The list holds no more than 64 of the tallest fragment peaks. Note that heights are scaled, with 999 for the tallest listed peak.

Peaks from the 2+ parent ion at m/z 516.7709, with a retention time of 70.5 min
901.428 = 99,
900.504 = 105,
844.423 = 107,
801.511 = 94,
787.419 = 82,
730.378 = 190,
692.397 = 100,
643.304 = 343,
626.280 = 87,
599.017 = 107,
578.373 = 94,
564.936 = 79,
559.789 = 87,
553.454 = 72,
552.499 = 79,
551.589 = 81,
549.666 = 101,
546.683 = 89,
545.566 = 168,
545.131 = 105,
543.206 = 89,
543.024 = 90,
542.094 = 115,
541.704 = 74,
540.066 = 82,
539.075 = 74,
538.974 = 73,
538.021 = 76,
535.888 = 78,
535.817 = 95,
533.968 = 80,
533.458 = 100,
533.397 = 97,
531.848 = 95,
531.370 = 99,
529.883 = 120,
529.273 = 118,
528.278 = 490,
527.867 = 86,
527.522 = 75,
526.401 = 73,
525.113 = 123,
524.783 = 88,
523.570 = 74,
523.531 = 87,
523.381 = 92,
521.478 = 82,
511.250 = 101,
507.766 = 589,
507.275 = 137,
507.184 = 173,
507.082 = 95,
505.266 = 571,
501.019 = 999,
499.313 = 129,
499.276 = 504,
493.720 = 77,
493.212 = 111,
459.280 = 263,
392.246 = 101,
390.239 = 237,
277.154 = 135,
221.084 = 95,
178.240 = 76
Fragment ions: 277.154 = b2, 390.239 = b3, 505.266 = b4, 507.766 = prec-H2O²⁺, 511.250 = y5-NH3, 528.278 = y5, 626.280 = y6-NH3, 643.304 = y6, 730.378 = b6, 844.423 = b7
Peptide candidates:
  YIIDPQNGL (prob. 99%)
Modified residues: none
Mass error: -1.5 ppm
Explained intensity: 30%
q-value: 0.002
Source protein: SNF-related serine/threonine-protein kinase (SNRK, Q9NRH2)
Precursor neutral mass: 1031.527 Da

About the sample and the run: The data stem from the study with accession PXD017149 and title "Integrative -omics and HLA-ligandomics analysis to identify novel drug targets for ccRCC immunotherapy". Material from Homo sapiens was analysed. HLA class I (W6/32) and class II (Tü39, L243) peptide complexes immunoaffinity purified from tissue; peptides analysed by reversed-phase nanoLC-MS/MS on LTQ Orbitrap, five technical replicates per sample; Proteome Discoverer search, unspecific cleavage, 5% FDR. Experimental condition: material: non-tumor kidney tissue; clinical group: non-tumor tissue of ccRCC patient. No protease step here; the peptides were measured undigested. Mass spectrometer: LTQ Orbitrap. Fragmentation method: CID.